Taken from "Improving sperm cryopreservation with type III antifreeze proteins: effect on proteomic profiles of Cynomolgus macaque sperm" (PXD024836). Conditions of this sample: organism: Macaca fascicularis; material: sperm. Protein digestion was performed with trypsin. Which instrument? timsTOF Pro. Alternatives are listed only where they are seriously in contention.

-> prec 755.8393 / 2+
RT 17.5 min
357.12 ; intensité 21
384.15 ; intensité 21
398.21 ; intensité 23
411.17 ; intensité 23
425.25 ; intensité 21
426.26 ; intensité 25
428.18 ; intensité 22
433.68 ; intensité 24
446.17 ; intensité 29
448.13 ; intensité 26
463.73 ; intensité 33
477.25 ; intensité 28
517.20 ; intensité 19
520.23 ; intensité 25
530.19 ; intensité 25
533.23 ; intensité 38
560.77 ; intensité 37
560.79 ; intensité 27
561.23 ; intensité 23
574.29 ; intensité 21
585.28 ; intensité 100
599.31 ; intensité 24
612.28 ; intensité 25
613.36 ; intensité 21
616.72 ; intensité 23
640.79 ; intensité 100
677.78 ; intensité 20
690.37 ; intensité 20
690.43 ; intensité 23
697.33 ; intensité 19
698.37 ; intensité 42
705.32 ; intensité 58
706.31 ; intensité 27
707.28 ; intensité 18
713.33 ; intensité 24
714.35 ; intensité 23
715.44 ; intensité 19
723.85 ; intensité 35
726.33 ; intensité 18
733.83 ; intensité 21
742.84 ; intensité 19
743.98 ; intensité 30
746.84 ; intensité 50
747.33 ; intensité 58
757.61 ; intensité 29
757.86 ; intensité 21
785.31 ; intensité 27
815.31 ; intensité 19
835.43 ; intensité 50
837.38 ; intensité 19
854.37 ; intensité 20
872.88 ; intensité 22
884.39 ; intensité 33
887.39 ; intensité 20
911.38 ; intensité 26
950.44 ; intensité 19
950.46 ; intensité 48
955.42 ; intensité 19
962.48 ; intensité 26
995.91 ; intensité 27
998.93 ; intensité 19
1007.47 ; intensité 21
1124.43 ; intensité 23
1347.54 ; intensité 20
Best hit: TEC[Carbamidomethyl]GIDHIC[Carbamidomethyl]IHR
Conf.: secure
Other candidates: none
Modified residues: carbamidomethylation on C3 and carbamidomethylation on C9; Chemical formula: C61H99N21O20S2; Monoisotopic mass: 1509.6817 Da; Precursor error: -11.7 ppm; Bonds covered: 8 of 11; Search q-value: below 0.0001; Measured neutral mass: 1509.664 Da; Cleavage: one end was not made by the enzyme
Peaks accounted for: y4 (585.28), y10++ (640.79), y11++ (705.32), prec-NH3++ (747.33), prec-H2O++ (746.84), y6 (835.43), y7 (950.46), y5 (698.37), int. C[Carbamidomethyl]GID (446.17), y9++ (560.79), b5 (561.23), y3 (425.25)